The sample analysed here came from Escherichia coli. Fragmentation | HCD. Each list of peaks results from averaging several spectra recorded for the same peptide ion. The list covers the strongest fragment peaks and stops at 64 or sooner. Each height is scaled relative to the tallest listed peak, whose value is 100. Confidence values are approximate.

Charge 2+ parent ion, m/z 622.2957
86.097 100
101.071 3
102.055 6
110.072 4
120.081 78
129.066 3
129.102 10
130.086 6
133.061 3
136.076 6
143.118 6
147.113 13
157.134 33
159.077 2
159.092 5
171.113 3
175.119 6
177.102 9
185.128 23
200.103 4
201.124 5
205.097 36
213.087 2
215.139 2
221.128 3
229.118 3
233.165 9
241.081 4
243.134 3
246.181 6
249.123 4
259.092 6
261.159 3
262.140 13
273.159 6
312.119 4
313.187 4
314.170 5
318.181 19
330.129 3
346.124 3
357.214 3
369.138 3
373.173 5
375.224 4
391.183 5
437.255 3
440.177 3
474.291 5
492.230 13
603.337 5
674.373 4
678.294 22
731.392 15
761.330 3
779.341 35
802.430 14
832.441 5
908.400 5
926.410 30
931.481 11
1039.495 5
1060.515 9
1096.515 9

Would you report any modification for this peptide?
No, none.

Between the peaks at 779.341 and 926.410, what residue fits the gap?
The match is phenylalanine (F): gap 147.069, residue mass 147.068.

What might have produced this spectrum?
FGLFTGETEDK
Posterior probability: 0.99

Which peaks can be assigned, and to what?
* 147.113 = y1
* 262.140 = y2
* 391.183 = y3
* 492.230 = y4
* 678.294 = y6
* 779.341 = y7
* 926.410 = y8
* 1039.495 = y9
* 1096.515 = y10
* 205.097 = b2
* 318.181 = b3
* 129.102 = y1-H2O
* 130.086 = y1-NH3
* 373.173 = y3-H2O
* 761.330 = y7-H2O
* 908.400 = y8-H2O
* 177.102 = a2
* 143.118 = int(GL-CO)
* 159.077 = int(TG)
* 171.113 = int(GL)
* 221.128 = int(FT-CO)
* 233.165 = int(LF-CO)
* 249.123 = int(FT)
* 261.159 = int(LF)
* 346.124 = int(TED)
* 86.097 = Imm-L/I
* 102.055 = Imm-E
* 120.081 = Imm-F

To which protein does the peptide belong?
Branched-chain-amino-acid aminotransferase (ilvE, P0AB80), residues 290 to 300.

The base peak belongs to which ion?
Peak m/z 86.097 -> Imm-L/I: the immonium ion of leucine or isoleucine.

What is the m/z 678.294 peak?
The peak at m/z 678.294 is y6: the last 6 residues (GETEDK), charge 1+.

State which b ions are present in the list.
b2 and b3.